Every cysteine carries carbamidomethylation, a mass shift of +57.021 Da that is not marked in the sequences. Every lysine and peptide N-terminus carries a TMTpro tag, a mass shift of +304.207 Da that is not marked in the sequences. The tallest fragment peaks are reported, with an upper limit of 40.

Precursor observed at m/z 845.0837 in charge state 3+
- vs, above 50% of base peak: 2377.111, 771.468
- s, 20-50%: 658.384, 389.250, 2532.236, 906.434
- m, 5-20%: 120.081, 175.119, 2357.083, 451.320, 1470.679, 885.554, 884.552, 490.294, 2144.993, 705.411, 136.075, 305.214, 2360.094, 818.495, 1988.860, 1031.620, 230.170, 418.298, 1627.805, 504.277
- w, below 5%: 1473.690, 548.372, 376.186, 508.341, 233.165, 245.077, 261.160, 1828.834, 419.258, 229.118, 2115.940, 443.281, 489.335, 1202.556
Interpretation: LASEILMQNWDAAMEDLTR with a sodium ion in place of a proton (+21.982 Da) (unlocalised) (tentative, 40%); or something unlisted (tentative, 60%)
Precursor neutral mass: 2532.229 Da
Assignments: 175.119 = y1, 305.214 = tag ion, 389.250 = y3, 418.298 = b1, 489.335 = b2, 504.277 = y4, 548.372 = a3, 705.411 = b4, 818.495 = b5, 906.434 = y8, 1627.805 = b11, 1828.834 = y15, 2115.940 = y18, 2144.993 = b16

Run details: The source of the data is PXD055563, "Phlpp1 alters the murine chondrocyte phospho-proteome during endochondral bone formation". Source organism: Mus musculus. Sample conditions: material: chondrocytes; extract: total protein (unenriched); fraction: 07. The peptides come from proteins digested with trypsin. Acquisition instrument: Orbitrap Fusion Lumos.